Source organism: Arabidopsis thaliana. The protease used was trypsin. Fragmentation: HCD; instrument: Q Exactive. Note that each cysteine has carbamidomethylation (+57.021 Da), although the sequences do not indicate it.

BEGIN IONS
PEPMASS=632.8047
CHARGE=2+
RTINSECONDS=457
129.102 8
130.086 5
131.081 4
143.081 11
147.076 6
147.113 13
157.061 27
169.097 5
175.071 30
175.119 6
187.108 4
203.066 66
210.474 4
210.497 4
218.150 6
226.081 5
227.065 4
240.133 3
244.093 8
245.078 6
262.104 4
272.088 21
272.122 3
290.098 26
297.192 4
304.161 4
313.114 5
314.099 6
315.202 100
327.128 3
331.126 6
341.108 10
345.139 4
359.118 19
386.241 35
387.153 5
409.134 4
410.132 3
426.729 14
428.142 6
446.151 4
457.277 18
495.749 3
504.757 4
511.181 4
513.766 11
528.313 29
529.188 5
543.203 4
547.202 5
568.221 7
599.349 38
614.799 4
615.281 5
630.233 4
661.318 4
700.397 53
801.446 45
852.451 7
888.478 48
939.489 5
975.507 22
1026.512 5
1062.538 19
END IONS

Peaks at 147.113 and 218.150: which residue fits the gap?
Taking the difference yields 71.037, in agreement with alanine (A), residue mass 71.037.

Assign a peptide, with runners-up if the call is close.
#1 SDSSSTTAAAAPAK: 0.99

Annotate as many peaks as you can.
[(129.10, "y1-H2O"), (130.09, "y1-NH3"), (143.08, "int. AA"), (147.11, "y1"), (169.10, "int. AP"), (175.07, "a2"), (203.07, "b2"), (218.15, "y2"), (240.13, "int. AAP"), (262.10, "a3"), (272.09, "b3-H2O"), (290.10, "b3"), (297.19, "y3-H2O"), (315.20, "y3"), (359.12, "b4-H2O"), (386.24, "y4"), (446.15, "b5-H2O"), (457.28, "y5"), (528.31, "y6"), (547.20, "b6-H2O"), (599.35, "y7"), (700.40, "y8"), (801.45, "y9"), (888.48, "y10"), (975.51, "y11"), (1062.54, "y12")]